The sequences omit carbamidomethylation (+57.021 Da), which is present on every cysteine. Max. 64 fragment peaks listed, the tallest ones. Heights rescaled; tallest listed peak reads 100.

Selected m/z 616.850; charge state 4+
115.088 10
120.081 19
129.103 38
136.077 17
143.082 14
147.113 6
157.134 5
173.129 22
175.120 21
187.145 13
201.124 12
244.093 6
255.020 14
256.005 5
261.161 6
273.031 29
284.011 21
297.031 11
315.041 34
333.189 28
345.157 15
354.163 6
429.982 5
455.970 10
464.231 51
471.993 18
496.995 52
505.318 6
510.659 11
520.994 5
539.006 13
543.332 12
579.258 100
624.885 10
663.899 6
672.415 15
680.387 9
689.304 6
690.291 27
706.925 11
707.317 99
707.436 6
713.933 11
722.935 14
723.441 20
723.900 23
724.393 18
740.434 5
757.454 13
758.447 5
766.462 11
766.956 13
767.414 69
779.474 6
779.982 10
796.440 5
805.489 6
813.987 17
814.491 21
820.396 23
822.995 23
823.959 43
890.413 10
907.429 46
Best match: KNIQRLTKTFLTLSLQDMASR
Reliability: fairly high
Other possibilities: none close
Chemical formula: C107H186N32O32S; Bond coverage: 9 of 20; Taxon: Homo sapiens; Measured neutral mass: 2463.371 Da
Annotated peaks: y5 579.26; y6 707.32; y4 464.23; y8 907.43; y3 333.19; y6-NH3 690.29; b14++ 823.00; y7 820.40; int. LS-CO 173.13; b14-NH3++ 814.49; y1 175.12; b12++ M+1 723.44; imm. F 120.08; b14-H2O++ 813.99; y6-H2O++ 345.16; b11++ 672.42; b12++ 722.94; int. LS 201.12; b12-H2O++ 713.93; y8-NH3 890.41; b13++ M+1 779.98; b11-NH3++ 663.90; y6++ 354.16; int. FL 261.16; y6-H2O 689.30; b13++ 779.47; int. QD 244.09

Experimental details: The biological material was derived from Homo sapiens. Proteins were subjected to digestion with trypsin. Method used for fragmentation: HCD.